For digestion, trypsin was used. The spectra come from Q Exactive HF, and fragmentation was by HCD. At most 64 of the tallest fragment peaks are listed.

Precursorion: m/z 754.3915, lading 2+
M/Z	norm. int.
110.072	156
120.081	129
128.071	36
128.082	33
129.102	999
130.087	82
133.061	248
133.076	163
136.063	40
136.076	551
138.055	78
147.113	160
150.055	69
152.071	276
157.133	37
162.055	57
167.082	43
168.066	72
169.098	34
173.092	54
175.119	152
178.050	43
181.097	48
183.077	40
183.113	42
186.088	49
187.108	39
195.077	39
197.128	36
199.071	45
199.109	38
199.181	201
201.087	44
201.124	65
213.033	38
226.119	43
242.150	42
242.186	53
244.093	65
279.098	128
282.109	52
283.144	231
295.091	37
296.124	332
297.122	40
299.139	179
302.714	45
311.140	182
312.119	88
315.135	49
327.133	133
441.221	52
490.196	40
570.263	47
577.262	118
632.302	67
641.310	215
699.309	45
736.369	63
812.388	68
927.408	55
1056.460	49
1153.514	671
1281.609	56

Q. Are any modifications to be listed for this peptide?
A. The answer is no.

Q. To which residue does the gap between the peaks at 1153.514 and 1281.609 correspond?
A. The difference is 128.095, which corresponds to lysine (K), residue mass 128.095.

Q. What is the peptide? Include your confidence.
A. LIKPEDLEEHER (99%)

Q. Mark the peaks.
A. imm H 110.072; y1 175.119; a2 199.181; y3 441.221; y4 570.263; y9++ 577.262; y10-H2O++ 632.302; y10++ 641.310; y5 699.309; y6 812.388; y8 1056.460; y9 1153.514; y10 1281.609

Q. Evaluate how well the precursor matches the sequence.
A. The calculated m/z equals 754.3912; accordingly, the error equals +0.4 ppm.